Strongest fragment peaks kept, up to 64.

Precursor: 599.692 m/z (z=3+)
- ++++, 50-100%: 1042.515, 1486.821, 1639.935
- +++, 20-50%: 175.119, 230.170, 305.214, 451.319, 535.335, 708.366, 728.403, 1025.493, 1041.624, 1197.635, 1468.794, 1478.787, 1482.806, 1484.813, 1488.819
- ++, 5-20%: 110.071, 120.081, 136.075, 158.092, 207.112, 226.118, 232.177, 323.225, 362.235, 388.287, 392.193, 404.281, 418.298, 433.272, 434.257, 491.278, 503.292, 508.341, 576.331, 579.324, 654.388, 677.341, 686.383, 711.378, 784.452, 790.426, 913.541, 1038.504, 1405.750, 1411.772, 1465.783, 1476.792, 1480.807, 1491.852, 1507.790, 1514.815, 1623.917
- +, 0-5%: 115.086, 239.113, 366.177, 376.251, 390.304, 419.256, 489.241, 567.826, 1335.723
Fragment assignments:
| m/z | ion |
|---|---|
| 120.081 | imm(F) |
| 158.092 | y1-NH3 |
| 175.119 | y1 |
| 305.214 | whole tag |
| 362.235 | b1 |
| 433.272 | b2 |
| 503.292 | y5 |
| 535.335 | b5++ |
| 711.378 | y7-NH3 |
| 728.403 | y7 |
Assignment: [+304.2071]-GAFGK[+304.2071]PQGTVAR, 90%
Mods: a TMTpro tag on the N-terminus and a TMTpro tag on K5
Formula: C68[13C]14H135N19[15N]4O21
Monoisotopic mass: 1796.0554 Da
Intensity explained: 17%
Observed mass: 1796.054 Da
Further peaks fit a co-eluting peptide: [+304.2071]-ADEGISFR, 2+, precursor 599.82. Ions: b2 491.278, y5 579.324, b4 677.341, y6 708.366, b5 790.426

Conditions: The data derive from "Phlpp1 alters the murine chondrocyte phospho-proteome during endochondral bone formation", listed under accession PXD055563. The sample was prepared from Mus musculus. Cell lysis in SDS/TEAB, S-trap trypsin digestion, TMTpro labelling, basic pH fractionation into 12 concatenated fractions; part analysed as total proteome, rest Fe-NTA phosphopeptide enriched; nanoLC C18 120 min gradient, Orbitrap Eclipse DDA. Sample conditions: material: chondrocytes; extract: total protein (unenriched); fraction: 05. The proteins underwent trypsin digestion.